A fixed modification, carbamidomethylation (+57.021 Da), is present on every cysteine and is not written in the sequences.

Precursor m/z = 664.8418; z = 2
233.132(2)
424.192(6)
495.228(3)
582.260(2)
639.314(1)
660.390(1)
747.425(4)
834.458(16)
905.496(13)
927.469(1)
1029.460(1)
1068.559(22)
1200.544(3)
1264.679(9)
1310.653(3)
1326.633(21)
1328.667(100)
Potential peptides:
1. M[+15.9949]IYASSK[+86.0368]DAIK: 85%
Modifications: oxidation on M1 and hydroxyisobutyrylation on K7; Chemical formula: C58H97N13O20S; Monoisotopic mass: 1327.6694 Da; Explained intensity: 33%; Bonds covered: 5 of 10; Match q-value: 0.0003
Marked peaks: y5 at 660.390 | y6 at 747.425 | y7 at 834.458 | y8 at 905.496 | y9 at 1068.559 | b3 at 424.192 | b4 at 495.228 | b5 at 582.260 | a2 at 233.132

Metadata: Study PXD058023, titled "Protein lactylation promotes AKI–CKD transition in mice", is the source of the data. Source organism: Mus musculus. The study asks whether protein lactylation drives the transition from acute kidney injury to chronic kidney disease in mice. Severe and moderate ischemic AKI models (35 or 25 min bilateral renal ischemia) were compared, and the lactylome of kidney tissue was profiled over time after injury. Recorded for this sample: material: kidney. The sample was digested using trypsin. The experiment used timsTOF Pro as its mass spectrometer. Fragment m/z values are singly charged equivalents where a charge could be assigned, and as recorded otherwise.